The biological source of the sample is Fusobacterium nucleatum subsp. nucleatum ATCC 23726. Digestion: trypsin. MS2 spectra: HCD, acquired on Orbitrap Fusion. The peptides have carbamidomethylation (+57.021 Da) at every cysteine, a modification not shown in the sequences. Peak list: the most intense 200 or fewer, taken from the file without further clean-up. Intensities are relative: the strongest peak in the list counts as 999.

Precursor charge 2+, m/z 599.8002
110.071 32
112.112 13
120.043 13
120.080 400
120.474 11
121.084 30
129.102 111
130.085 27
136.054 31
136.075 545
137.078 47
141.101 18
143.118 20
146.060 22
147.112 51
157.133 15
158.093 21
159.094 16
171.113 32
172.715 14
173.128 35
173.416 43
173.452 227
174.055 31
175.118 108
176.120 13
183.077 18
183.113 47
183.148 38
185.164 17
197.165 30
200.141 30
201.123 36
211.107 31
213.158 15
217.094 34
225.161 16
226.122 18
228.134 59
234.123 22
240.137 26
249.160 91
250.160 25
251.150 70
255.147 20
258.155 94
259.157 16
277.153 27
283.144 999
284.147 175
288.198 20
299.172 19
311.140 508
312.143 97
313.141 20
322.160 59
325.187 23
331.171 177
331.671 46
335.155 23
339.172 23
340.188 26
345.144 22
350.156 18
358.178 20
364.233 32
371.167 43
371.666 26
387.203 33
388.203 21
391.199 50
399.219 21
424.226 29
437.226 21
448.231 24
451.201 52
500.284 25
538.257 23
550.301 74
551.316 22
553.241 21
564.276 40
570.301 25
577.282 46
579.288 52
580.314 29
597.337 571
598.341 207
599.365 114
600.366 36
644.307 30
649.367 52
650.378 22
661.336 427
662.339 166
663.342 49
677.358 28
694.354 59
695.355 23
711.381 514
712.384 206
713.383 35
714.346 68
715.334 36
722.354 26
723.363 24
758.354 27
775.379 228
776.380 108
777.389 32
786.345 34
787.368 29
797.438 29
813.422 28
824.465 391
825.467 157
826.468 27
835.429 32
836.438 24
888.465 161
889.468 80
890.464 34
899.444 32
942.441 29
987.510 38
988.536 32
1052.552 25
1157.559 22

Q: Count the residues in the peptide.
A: It has 9 residues.

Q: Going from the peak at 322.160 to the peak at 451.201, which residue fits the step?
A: A residue mass of 129.043, that of glutamate (E), matches the observed gap of 129.041.

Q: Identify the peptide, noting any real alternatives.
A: FYINPIEM[Oxidation]R (high, 99%)

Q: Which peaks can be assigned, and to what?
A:
175.118 y(1) +R
322.160 y(2) +M[Oxidation]
451.201 y(3) +E
564.276 y(4) +I
661.336 y(5) +P
331.171 y(5)^2
775.379 y(6) +N
888.465 y(7) +I
311.140 b(2) +FY
424.226 b(3) +I
538.257 b(4) +N
158.093 y(1)-NH3
258.155 y(2)-CH4SO
387.203 y(3)-CH4SO
500.284 y(4)-CH4SO
597.337 y(5)-CH4SO
644.307 y(5)-NH3
299.172 y(5)-CH4SO^2
711.381 y(6)-CH4SO
758.354 y(6)-NH3
824.465 y(7)-CH4SO
283.144 a(2)
200.141 internal IN-CO
228.134 internal IN
249.160 internal YI-CO
277.153 internal YI
325.187 internal INP
340.188 internal PIE
391.199 internal YIN
120.080 immonium F
136.075 immonium Y
121.084 immonium F M+1
137.078 immonium Y M+1
176.120 y(1) M+1
250.160 internal YI-CO M+1
259.157 y(2)-CH4SO M+1
284.147 a(2) M+1
312.143 b(2) M+1
331.671 y(5)^2 M+1
598.341 y(5)-CH4SO M+1
662.339 y(5) M+1
663.342 y(5) M+2
712.384 y(6)-CH4SO M+1
713.383 y(6)-CH4SO M+2
776.380 y(6) M+1
777.389 y(6) M+2
825.467 y(7)-CH4SO M+1
826.468 y(7)-CH4SO M+2
889.468 y(7) M+1
890.464 y(7) M+2

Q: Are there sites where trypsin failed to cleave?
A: Missed sites: 0.